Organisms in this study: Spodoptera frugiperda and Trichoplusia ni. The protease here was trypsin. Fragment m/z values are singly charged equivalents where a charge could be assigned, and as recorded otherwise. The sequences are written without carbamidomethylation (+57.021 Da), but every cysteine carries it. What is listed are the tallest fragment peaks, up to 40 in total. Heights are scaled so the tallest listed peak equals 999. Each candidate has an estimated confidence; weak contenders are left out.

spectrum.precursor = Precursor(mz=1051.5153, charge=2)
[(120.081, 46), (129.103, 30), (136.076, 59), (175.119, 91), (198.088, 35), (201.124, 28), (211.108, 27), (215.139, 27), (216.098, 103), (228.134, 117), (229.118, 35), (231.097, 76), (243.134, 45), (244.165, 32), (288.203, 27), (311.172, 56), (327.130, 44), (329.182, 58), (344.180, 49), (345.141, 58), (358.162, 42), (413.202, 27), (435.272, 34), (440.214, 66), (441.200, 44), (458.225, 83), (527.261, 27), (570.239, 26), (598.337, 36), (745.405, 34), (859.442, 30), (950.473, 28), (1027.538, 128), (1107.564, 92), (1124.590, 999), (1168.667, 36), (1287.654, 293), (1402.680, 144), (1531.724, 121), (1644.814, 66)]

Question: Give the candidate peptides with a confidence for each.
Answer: INTELEDYPPANFYFLR, probability 99%

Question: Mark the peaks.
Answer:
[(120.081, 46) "Imm-F", (129.103, 30) "n/a", (136.076, 59) "Imm-Y", (175.119, 91) "y1+", (198.088, 35) "int. NT-H2O", (201.124, 28) "n/a", (211.108, 27) "b2-NH3+", (215.139, 27) "int. EL-CO", (216.098, 103) "int. NT", (228.134, 117) "b2+", (229.118, 35) "n/a", (231.097, 76) "int. TE", (243.134, 45) "int. EL", (244.165, 32) "n/a", (288.203, 27) "y2+", (311.172, 56) "b3-H2O+", (327.130, 44) "int. NTE-H2O", (329.182, 58) "b3+", (344.180, 49) "int. TEL", (345.141, 58) "int. NTE", (358.162, 42) "int. LED", (413.202, 27) "n/a", (435.272, 34) "y3+", (440.214, 66) "b4-H2O+", (441.200, 44) "b4-NH3+", (458.225, 83) "b4+", (527.261, 27) "int. PPANF", (570.239, 26) "n/a", (598.337, 36) "y4+", (745.405, 34) "y5+", (859.442, 30) "y6+", (950.473, 28) "n/a", (1027.538, 128) "y8+", (1107.564, 92) "y9-NH3+", (1124.590, 999) "y9+", (1168.667, 36) "n/a", (1287.654, 293) "y10+", (1402.680, 144) "y11+", (1531.724, 121) "y12+", (1644.814, 66) "y13+"]